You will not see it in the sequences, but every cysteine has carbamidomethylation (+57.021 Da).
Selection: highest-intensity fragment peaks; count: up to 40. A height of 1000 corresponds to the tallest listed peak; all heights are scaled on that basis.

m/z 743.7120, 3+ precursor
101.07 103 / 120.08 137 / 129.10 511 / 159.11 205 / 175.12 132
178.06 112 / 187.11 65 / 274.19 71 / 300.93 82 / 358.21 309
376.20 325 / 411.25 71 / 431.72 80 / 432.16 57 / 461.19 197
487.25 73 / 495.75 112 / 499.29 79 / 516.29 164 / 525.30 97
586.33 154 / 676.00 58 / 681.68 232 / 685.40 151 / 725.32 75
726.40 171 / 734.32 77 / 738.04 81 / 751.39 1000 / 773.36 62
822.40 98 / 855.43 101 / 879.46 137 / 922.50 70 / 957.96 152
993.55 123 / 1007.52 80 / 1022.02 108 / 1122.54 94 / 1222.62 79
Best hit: SVKGDVVSSTFDQQPENHVR
Confidence: 0.99
PTMs: none | Elemental formula: C94H149N29O34 | Precursor error: +14.3 ppm | Explained intensity: 63% | Species: Carnobacterium maltaromaticum | Neutral mass: 2228.114 Da | Order taken from the database: S1-V2, G4-D5, S8-F11, P15-E16
Identified fragments:
Q immonium 101.07
F immonium 120.08
a2 159.11
y1 175.12
b2 187.11
y2 274.19
y6++ 376.20
y3 411.25
y7-NH3++ 431.72
b5 487.25
y8-NH3++ 495.75
y4 525.30
b6 586.33
y18+++ 681.68
b7 685.40
p-NH3+++ 738.04
y6 751.39
y14++ 822.40
y7 879.46
y17++ 957.96
y8 1007.52
y18++ 1022.02
y9 1122.54
b12 1222.62

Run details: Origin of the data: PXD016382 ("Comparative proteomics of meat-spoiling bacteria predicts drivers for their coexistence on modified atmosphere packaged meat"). Experimental condition: material: bacterial cells; medium: meat simulation medium; time: exponential growth phase. Protein digestion was performed with trypsin. The instrument was Q Exactive HF-X, and the fragmentation method was HCD.